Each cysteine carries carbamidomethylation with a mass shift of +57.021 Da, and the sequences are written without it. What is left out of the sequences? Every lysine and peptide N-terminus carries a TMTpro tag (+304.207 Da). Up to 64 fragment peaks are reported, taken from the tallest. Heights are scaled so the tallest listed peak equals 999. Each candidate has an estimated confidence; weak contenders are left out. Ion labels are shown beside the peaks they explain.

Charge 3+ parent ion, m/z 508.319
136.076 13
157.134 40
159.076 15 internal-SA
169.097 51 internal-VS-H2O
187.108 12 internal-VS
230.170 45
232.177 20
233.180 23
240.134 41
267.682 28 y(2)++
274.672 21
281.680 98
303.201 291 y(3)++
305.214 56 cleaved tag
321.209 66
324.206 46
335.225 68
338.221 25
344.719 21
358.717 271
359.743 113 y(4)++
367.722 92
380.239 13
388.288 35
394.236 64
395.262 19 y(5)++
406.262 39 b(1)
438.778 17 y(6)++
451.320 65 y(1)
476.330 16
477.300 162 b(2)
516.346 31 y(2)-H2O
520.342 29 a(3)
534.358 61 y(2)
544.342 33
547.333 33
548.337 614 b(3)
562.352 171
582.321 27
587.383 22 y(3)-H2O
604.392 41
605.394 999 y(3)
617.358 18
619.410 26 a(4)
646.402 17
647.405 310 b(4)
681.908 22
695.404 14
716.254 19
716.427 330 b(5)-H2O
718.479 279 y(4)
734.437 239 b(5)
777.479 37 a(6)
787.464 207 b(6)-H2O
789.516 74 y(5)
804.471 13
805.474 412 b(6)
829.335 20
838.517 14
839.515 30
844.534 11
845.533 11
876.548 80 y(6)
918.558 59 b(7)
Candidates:
1) TAAVSAIAT(-18.01)K - 0.90
PTMs: dehydration on T9
Formula: C56[13C]14H121N13[15N]4O19
Cleavages seen: 9 of 9
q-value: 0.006
Protein match: Ketimine reductase mu-crystallin (Crym, O54983)
Organism: Mus musculus
Neutral mass: 1521.935 Da

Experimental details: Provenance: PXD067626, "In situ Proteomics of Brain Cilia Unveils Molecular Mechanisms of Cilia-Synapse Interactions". The sample was taken from Mus musculus. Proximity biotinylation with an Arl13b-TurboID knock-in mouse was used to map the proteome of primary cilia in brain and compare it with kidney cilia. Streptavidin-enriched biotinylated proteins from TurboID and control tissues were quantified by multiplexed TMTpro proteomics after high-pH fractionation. Sample details: extract: streptavidin-enriched biotinylated proteins; fraction: fraction 9. Digest: trypsin. The technique used to fragment the peptides was HCD.